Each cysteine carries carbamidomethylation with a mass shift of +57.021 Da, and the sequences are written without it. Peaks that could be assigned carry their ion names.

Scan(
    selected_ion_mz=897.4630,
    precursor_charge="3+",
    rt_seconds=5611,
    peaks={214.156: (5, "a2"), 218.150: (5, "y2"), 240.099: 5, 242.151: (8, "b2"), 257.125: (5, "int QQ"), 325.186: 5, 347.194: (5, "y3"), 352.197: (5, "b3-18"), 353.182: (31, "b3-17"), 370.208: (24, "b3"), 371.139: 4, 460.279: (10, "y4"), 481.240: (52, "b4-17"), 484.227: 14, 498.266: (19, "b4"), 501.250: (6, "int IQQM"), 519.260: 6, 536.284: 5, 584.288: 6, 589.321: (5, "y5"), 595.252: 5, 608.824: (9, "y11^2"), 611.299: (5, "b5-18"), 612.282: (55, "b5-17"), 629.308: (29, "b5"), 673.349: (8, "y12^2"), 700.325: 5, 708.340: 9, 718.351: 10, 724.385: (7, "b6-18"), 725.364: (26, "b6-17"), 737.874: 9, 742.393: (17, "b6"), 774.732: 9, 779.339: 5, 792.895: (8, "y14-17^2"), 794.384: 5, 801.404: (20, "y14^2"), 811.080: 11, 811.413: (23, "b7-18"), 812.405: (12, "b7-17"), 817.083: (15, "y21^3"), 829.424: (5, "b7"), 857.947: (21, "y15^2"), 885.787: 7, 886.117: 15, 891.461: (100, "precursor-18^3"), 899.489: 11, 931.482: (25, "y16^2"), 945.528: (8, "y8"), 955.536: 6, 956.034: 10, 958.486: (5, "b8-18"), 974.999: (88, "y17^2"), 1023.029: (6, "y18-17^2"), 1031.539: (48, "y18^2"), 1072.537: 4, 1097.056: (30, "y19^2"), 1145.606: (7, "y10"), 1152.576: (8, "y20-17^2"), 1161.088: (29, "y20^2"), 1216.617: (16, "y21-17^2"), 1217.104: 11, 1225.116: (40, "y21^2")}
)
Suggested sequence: QIQQMISFIQQEAAEKVEEIEAK, 0.99
Chemical formula: C117H192N30O40S; Calculated mass: 2689.3633 Da; Precursor mass error: +1.4 ppm; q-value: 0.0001; Precursor neutral mass: 2689.367 Da; Residues whose order the peaks leave open: Q1-I2, A14-E15, K16-E18, A22-K23

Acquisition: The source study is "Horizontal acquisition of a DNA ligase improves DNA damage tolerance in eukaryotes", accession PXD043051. The sample originates from Adineta vaga. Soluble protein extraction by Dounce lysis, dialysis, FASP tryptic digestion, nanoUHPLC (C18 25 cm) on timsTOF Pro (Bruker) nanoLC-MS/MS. The sample: material: whole animal soluble protein extract. Protein cleavage by trypsin. The instrument in this experiment was timsTOF Pro.